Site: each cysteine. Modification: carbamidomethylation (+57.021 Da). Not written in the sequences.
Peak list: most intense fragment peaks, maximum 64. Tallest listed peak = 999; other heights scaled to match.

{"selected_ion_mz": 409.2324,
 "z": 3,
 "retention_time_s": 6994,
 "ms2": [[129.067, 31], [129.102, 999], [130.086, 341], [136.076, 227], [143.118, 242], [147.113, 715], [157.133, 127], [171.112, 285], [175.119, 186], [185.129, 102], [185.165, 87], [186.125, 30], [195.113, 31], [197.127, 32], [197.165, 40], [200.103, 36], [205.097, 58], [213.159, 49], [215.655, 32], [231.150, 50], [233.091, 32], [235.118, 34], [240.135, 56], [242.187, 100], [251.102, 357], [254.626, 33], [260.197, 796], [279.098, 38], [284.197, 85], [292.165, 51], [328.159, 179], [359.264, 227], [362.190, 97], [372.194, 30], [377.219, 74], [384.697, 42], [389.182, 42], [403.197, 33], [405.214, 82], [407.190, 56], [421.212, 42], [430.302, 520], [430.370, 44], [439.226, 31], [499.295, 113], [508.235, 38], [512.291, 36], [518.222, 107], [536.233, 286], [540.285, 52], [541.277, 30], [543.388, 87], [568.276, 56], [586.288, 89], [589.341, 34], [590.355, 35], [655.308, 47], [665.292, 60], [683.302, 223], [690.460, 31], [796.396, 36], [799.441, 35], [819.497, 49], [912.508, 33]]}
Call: DYKEFLAVLK
Assignment confidence: 99%
Modified residues: none; Formula: C59H92N12O16; Precursor error: -0.0 ppm; Bond coverage: 8 of 9; Organism: Cupriavidus metallidurans; Measured neutral mass: 1224.675 Da
Ion assignments: 129.102 is y1-H2O; 130.086 is y1-NH3; 136.076 is immonium Y; 143.118 is AV-CO internal; 147.113 is y1; 157.133 is LA-CO internal; 171.112 is AV internal; 185.129 is LA internal; 185.165 is VL-CO internal; 213.159 is VL internal; 215.655 is y4++; 242.187 is y2-H2O; 251.102 is a2; 260.197 is y2; 279.098 is b2; 284.197 is LAV internal; 292.165 is YK internal; 359.264 is y3; 389.182 is b3-H2O; 405.214 is KEF internal; 407.190 is b3; 430.302 is y4; 518.222 is b4-H2O; 536.233 is b4; 540.285 is b9++; 543.388 is y5; 568.276 is YKEF internal; 655.308 is a5; 665.292 is b5-H2O; 683.302 is b5; 690.460 is y6; 796.396 is b6; 819.497 is y7

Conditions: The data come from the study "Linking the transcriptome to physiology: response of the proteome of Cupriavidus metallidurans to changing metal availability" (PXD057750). This one is from Cupriavidus metallidurans CH34. Sample conditions: medium: Tris-buffered mineral salt medium with sodium gluconate. The protease used was trypsin. Setup: Orbitrap Exploris 480, HCD.